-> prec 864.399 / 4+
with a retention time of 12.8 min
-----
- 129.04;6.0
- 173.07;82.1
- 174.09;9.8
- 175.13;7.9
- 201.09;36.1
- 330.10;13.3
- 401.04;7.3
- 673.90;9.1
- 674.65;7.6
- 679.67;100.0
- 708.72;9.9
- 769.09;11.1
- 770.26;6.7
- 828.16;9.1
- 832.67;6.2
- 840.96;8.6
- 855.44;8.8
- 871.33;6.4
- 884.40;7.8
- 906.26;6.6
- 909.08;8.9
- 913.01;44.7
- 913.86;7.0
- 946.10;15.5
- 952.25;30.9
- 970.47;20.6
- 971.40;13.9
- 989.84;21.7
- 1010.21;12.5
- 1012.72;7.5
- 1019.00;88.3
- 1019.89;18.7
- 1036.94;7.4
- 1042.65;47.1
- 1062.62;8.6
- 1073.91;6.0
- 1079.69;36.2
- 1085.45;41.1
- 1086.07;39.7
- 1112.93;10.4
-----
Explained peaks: 173.07 a2; 201.09 b2; 330.10 b3; 401.04 b4; 679.67 y19+++; 708.72 y20+++; 769.09 y13++ or y6; 828.16 y23+++; 840.96 y15++; 871.33 y24+++; 884.40 y16++; 906.26 y7; 909.08 y25+++; 913.01 y17++; 952.25 y26+++; 970.47 y18++; 989.84 y27+++; 1010.21 b20++ or y19-H2O++; 1019.00 y19++ or y28+++; 1042.65 y29+++; 1062.62 y20++; 1085.45 y30+++; 1112.93 y21++
Candidate sequences:
- TVEASIENEKETSPN[Deamidated]GSGSTSSLNQHNQSQHR	0.95
PTMs: deamidation on N15
Chemical formula: C137H220N46O59
Calculated mass: 3453.5629 Da
Backbone bonds with an ion: 16 of 31
Neutral mass: 3453.567 Da
Stretches of unproven order: T1-V2, K10-E11, G18-Q25, H26-R32

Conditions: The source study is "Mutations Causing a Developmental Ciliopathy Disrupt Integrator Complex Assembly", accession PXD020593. The study's record names Drosophila melanogaster and Homo sapiens. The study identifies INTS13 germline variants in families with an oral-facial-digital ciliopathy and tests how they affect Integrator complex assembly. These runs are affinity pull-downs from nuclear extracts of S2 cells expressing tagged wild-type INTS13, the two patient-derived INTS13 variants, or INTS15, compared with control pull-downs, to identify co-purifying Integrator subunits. Experimental condition: strain: S2. Proteolytic enzyme: trypsin. Mass spectrometer used: Orbitrap Fusion. Fragment tolerance: 0.5 m/z.